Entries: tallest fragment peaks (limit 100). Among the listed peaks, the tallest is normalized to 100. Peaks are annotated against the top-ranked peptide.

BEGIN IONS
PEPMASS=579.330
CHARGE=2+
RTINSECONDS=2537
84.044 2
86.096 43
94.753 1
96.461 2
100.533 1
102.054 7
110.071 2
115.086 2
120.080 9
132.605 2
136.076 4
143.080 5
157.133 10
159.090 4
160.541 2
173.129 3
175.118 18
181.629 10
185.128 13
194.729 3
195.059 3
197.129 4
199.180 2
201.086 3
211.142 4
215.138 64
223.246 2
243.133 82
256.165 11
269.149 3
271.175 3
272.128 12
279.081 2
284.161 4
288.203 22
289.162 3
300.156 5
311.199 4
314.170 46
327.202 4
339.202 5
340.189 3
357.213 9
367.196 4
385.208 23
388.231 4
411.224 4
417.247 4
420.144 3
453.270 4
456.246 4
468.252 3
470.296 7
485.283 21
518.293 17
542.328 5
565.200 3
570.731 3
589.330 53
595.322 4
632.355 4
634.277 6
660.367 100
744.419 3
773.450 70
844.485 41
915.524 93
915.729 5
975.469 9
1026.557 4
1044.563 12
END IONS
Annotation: y(6) 660.367, y(9) 915.524, b(2) 243.133, y(7) 773.450, a(2) 215.138, y(5) 589.330, b(3) 314.170, immonium L/I 86.096, y(8) 844.485, b(4) 385.208, y(2) 288.203, y(1) 175.118, y(4) 518.293, internal AL 185.128, y(10) 1044.563, internal AAL 256.165, internal AL-CO 157.133, a(4) 357.213, immonium E 102.054, internal AA 143.080, b(4)-H2O 367.196, y(3) 417.247, y(10)-H2O 1026.557, internal AALA 327.202, internal EA 201.086, y(2)-NH3 271.175, internal AA-CO 115.086, immonium E-H2O 84.044
Candidate peptides:
1. LEAALAATEIR (confidence 0.99)

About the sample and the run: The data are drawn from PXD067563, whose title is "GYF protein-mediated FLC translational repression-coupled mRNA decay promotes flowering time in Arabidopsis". The sample was prepared from Arabidopsis thaliana. Sample details: material: seedlings; time: 1 week old; genotype: wild type; treatment: GFP-Trap pull-down; extract: GFP-Trap immunoprecipitate, on-bead digest. The proteins had been digested by trypsin. The fragmentation method was HCD, and the measurements were made on Orbitrap Eclipse.